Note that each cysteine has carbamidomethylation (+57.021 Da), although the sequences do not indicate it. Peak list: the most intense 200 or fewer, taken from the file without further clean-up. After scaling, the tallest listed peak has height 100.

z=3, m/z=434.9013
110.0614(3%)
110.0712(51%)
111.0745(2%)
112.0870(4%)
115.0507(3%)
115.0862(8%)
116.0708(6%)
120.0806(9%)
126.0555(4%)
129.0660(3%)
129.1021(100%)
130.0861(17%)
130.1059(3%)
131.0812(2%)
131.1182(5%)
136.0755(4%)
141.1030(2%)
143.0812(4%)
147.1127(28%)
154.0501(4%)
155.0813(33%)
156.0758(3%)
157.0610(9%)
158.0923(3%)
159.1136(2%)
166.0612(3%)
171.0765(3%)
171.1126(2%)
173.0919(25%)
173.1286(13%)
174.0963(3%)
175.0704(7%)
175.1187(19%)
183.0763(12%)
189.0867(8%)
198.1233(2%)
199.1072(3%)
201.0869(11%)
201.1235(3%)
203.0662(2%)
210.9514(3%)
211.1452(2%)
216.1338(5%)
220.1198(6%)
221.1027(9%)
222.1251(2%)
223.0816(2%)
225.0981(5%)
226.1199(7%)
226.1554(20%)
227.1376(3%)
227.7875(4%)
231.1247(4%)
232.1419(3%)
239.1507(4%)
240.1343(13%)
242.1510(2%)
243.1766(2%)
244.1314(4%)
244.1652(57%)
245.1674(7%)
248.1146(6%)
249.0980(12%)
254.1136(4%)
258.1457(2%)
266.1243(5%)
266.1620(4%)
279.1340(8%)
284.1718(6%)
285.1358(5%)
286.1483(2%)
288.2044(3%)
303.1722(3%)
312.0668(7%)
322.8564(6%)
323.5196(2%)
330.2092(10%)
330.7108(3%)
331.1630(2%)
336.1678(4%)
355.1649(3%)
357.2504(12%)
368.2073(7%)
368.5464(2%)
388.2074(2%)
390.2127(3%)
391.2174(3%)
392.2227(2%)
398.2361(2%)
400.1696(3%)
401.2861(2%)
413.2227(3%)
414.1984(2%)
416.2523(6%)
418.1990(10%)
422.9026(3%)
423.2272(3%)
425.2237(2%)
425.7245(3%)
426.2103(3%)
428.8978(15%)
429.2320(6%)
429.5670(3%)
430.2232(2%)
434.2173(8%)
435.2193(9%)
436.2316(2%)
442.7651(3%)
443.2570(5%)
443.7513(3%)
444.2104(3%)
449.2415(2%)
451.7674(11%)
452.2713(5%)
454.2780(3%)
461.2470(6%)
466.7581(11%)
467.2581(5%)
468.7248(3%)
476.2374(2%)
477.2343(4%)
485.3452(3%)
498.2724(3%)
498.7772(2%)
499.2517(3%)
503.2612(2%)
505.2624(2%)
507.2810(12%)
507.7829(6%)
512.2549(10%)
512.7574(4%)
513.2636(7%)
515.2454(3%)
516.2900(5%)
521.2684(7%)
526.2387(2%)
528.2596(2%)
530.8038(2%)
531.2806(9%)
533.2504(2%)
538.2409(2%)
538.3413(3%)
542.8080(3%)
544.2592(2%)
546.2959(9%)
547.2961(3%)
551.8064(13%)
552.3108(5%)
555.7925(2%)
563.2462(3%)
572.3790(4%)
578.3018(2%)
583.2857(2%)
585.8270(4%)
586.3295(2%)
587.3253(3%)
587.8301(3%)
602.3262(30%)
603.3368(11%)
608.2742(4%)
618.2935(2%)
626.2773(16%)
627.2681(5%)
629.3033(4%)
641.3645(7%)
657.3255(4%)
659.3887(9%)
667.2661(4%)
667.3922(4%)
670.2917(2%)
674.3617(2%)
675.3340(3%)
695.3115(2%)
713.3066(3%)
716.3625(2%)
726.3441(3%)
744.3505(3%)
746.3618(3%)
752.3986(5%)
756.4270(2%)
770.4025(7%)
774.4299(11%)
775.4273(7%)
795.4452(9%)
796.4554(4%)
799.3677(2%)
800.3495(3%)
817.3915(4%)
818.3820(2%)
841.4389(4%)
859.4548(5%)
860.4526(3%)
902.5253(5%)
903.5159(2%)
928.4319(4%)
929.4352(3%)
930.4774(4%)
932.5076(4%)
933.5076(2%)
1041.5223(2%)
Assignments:
* 129.10 = y1-18
* 130.09 = y1-17
* 130.11 = y1-18 isotope
* 147.11 = y1
* 173.09 = a2
* 174.10 = a2 isotope
* 183.08 = b2-18
* 201.09 = b2
* 226.16 = y2-18
* 227.14 = y2-17
* 243.18 = y4^2+
* 244.13 = a3
* 244.17 = y2
* 245.17 = y2 isotope
* 254.11 = b3-18
* 330.21 = y6^2+
* 330.71 = y6^2+ isotope
* 331.16 = KDS internal
* 357.25 = y3
* 368.21 = y10^3+
* 416.25 = SSKL internal
* 428.90 = p-18^3+
* 429.23 = p-18^3+ isotope
* 429.57 = p-18^3+ 2nd isotope
* 442.77 = y8-18^2+
* 443.26 = y8-17^2+
* 444.21 = AEKD internal
* 451.77 = y8^2+
* 452.27 = y8^2+ isotope
* 485.35 = y4
* 507.28 = y9-18^2+
* 507.78 = y9-18^2+ isotope
* 516.29 = y9^2+
* 521.27 = b10-18^2+
* 542.81 = y10-18^2+
* 551.81 = y10^2+
* 552.31 = y10^2+ isotope
* 572.38 = y5
* 587.33 = y11^2+
* 587.83 = y11^2+ isotope
* 626.28 = b6-18
* 627.27 = b6-17
* 713.31 = b7-18
* 756.43 = y7-18
* 774.43 = y7
* 775.43 = y7 isotope
* 800.35 = b8-18
* 902.53 = y8
* 928.43 = b9-18
* 929.44 = b9-18 isotope
* 1041.52 = b10-18
Candidate peptides:
1) EAAEKDSSKLPK | confident, 99%
Monoisotopic mass: 1301.6827 Da; Error: -0.5 ppm; Bonds covered: 11 of 11; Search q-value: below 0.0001; Protein: Cdc42 effector protein 4 (Cdc42ep4, Q9JM96); Protein positions: 124-135; Species: Mus musculus

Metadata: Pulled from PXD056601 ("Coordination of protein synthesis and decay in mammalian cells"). The sample under study is from Mus musculus. Protease for the digest: trypsin. How were the spectra acquired? On Orbitrap Exploris 480, using HCD.